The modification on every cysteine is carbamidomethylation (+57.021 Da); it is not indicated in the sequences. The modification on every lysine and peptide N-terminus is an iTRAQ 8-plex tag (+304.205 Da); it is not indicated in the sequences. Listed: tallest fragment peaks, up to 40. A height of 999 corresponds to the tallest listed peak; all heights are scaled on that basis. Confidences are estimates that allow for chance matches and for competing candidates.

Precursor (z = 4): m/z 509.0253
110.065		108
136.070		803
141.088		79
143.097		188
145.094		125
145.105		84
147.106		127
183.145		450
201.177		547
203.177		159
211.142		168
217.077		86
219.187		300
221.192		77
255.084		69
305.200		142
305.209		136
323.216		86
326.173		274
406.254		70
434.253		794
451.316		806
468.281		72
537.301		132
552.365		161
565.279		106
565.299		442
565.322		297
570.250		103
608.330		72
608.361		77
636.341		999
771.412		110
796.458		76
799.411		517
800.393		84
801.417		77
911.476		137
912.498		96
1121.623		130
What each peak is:
326.173,internal PLD
406.254,a1+
434.253,b1+
451.316,y1+
537.301,a2+
552.365,y2+
565.299,b2+
570.250,internal PLDED
608.330,a3+
636.341,b3+
771.412,a4+
796.458,y4+
799.411,b4+
911.476,y5+
912.498,b5+
1121.623,y7+
Proposed peptide: EMAYIPLDEDTK (prob. 0.99)
Chemical formula: C76[13C]14H145N19[15N]2O29S
Calculated monoisotopic mass: 2032.0648 Da
Precursor mass error: +3.6 ppm
Matched intensity: 53%
Bond coverage: 9 of 11
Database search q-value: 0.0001
Protein: ADP,ATP carrier protein (Ahy_A09g046623, A0A444XC33)
Position in protein: 496-507

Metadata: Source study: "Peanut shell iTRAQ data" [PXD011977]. Sampled organism(s): Arachis hypogaea. Conditions of this sample: run type: fraction series; material: shell; extract: high-pH reversed-phase peptide fraction; itraq channels: mixed treatment conditions. Proteins were digested with trypsin. Acquisition instrument: TripleTOF 5600.